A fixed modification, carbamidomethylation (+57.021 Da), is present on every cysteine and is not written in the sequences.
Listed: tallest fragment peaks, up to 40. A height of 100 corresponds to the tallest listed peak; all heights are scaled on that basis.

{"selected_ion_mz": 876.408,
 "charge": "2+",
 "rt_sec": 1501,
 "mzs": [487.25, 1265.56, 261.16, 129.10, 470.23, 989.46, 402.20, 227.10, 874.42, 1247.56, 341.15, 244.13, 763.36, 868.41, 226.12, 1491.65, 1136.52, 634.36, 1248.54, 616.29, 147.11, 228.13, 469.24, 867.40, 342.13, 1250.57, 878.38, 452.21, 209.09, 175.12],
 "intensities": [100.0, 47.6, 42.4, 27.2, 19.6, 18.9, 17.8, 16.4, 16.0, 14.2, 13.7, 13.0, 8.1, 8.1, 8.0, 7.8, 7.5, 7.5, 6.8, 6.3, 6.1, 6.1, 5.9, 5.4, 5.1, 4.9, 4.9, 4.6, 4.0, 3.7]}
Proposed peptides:
1. KGTDTGGGTVDFEPENK (prob. 90%)
Modified residues: none
Molecular formula: C73H114N20O30
Peak assignments: y4 487.25 | b13 1265.56 | y2 261.16 | y1-H2O 129.10 | y4-NH3 470.23 | b11 989.46 | b4 402.20 | internal EP 227.10 | b10 874.42 | b13-H2O 1247.56 | internal PEN 341.15 | y2-NH3 244.13 | y6 763.36 | b15 1491.65 | b12 1136.52 | b13-NH3 1248.54 | y5 616.29 | y1 147.11 | y4-H2O 469.24 | precursor-H2O²⁺ 867.40 | y7 878.38 | internal EP-H2O 209.09

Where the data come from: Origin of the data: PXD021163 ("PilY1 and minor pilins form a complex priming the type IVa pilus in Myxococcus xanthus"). The sample was sourced from Myxococcus xanthus DK 1622. Sample conditions: strain: DK1622 derivative. Proteins were proteolysed with trypsin. Spectra from Q Exactive.